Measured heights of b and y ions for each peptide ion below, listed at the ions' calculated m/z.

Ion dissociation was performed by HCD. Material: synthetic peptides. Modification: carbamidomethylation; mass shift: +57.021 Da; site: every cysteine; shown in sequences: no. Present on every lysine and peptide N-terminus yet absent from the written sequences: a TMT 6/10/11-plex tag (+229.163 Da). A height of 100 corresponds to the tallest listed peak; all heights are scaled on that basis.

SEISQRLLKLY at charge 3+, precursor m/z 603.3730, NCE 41
182.08	7	y1
295.17	4	y2
317.20	17	b1
446.24	100	b2
465.76	25	b6++
517.85	4	y6++
522.31	6	b7++
559.33	71	b3
578.85	8	b8++
581.88	5	y7++
625.40	8	y8++
646.36	40	b4
652.42	47	y3
681.94	18	y9++
746.46	18	y10++
765.51	35	y4
774.42	19	b5
878.59	24	y5
930.52	4	b6
1156.69	7	b8
1249.78	3	y8

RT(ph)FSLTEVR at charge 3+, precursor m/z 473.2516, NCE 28
175.12	41	y1
193.64	7	b1++
274.19	100	y2
284.15	95	b2++
357.68	6	b3++
401.20	22	b4++
403.23	8	y3
457.74	7	b5++
504.28	36	y4
572.78	47	b7++
617.36	34	y5
622.32	11	b8++
704.39	19	y6
851.46	33	y7

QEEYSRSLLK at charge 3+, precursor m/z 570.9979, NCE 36
245.18	2	y2++
358.23	31	b1
376.28	100	y1
423.29	6	y5++
466.81	7	y6++
487.27	39	b2
489.36	89	y2
511.76	49	b6++
548.34	58	y7++
555.27	12	b7++
602.44	34	y3
611.82	11	b8++
612.86	37	y8++
616.31	77	b3
668.36	22	b9++
677.38	70	y9++
689.48	74	y4
866.41	19	b5
1022.51	2	b6

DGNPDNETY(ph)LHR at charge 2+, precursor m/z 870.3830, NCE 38
175.12	97	y1
312.18	19	y2
345.20	68	b1
402.22	25	b2
425.26	12	y3
516.26	100	b3
612.76	5	y9++
613.31	9	b4
668.29	5	y4
728.34	70	b5
769.34	22	y5
783.33	4	b11++
842.38	15	b6
898.38	6	y6
971.43	17	b7
1012.42	52	y7
1072.47	10	b8
1224.50	34	y9
1395.57	25	y11
1428.59	9	b10
1565.65	10	b11

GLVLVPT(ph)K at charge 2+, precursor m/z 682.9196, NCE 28
287.19	4	b1
376.28	56	y1
400.28	20	b2
499.34	29	b3
612.43	43	b4
654.34	36	y3
711.50	100	b5
753.41	4	y4
866.49	5	y5

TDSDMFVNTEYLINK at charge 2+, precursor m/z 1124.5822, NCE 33
331.22	20	b1
376.28	52	y1
446.24	67	b2
490.32	91	y2
533.28	11	b3
603.40	47	y3
648.30	100	b4
716.49	27	y4
779.34	34	b5
879.55	25	y5
926.41	45	b6
1008.59	10	y6
1025.48	32	b7
1109.64	11	y7
1139.52	15	b8
1223.68	19	y8
1240.57	5	b9
1322.75	9	y9
1369.61	11	b10
1469.82	4	y10
1532.68	6	b11
1600.86	6	y11
1645.76	5	b12
1802.92	2	y13

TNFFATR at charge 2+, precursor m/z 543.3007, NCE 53
175.12	73	y1
276.17	8	y2
331.22	34	b1
347.20	8	y3
445.26	100	b2
494.27	6	y4
592.33	39	b3
641.34	3	y5
739.40	7	b4
755.38	2	y6

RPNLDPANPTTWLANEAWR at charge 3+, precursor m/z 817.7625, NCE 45
175.12	39	y1
193.64	2	b1++
299.19	7	b3++
355.73	3	b4++
361.20	7	y2
386.27	18	b1
413.24	100	b5++
432.24	16	y3
461.77	15	b6++
497.29	10	b7++
554.31	16	b8++
561.28	5	y4
597.37	7	b3
602.84	2	b9++
653.36	2	b10++
675.32	8	y5
703.88	1	b11++
710.45	6	b4
746.36	24	y6
825.48	66	b5
853.46	2	b13++
859.44	20	y7
922.53	2	b6
993.57	5	b7
1045.52	14	y8
1107.61	13	b8
1146.57	12	y9
1247.62	6	y10
1344.67	7	y11
1626.80	1	y14

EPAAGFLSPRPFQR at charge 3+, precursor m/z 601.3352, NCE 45
175.12	74	y1
274.15	2	y4++
303.18	7	y2
359.21	93	b1
400.73	7	y6++
450.25	5	y3
456.27	16	b2
500.79	2	y8++
527.30	49	b3
547.30	56	y4
574.32	1	y9++
598.34	31	b4
602.83	3	y10++
628.35	5	b10++
638.35	5	y11++
655.36	100	b5
673.87	5	y12++
722.40	25	y13++
800.45	6	y6
802.43	31	b6
915.51	4	b7
1000.57	2	y8
1002.55	3	b8
1204.66	2	y10
1275.70	2	y11
1346.73	1	y12
1443.79	2	y13

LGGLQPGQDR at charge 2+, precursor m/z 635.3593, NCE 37
175.12	99	y1
290.15	7	y2
343.25	38	b1
400.28	13	b2
418.20	2	y3
457.30	30	b3
475.23	3	y4
570.38	58	b4
572.28	52	y5
698.44	100	b5
700.34	8	y6
813.42	6	y7
852.51	8	b7
870.44	12	y8
927.46	70	y9
980.57	5	b8
1095.60	32	b9

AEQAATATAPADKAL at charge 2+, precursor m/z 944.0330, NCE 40
301.21	45	b1
430.25	77	b2
558.31	93	b3
560.40	98	y3
629.35	80	b4
675.42	17	y4
700.38	65	b5
729.41	2	y13++
746.46	4	y5
801.43	51	b6
842.97	9	b13++
843.51	100	y6
872.47	39	b7
878.49	5	b14++
914.55	26	y7
973.52	41	b8
1015.60	18	y8
1044.55	22	b9
1086.64	15	y9
1141.61	1	b10
1187.68	13	y10
1212.64	2	b11
1258.72	9	y11
1327.67	12	b12
1329.76	5	y12
1457.82	2	y13
1586.86	1	y14

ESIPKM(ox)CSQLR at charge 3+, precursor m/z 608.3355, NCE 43
175.12	100	y1
288.20	10	y2
359.21	58	b1
416.26	7	y3
446.24	99	b2
503.29	33	y4
507.32	57	b5++
559.33	99	b3
580.84	5	b6++
632.84	1	y8++
656.38	3	b4
660.86	1	b7++
663.32	15	y5
704.37	1	b8++
768.40	2	b9++

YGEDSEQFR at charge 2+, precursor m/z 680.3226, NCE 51
175.12	100	y1
322.19	17	y2
393.23	30	b1
450.26	44	b2
579.30	34	b3
666.32	26	y5
694.32	93	b4
781.36	21	b5
910.39	6	y7
967.41	3	y8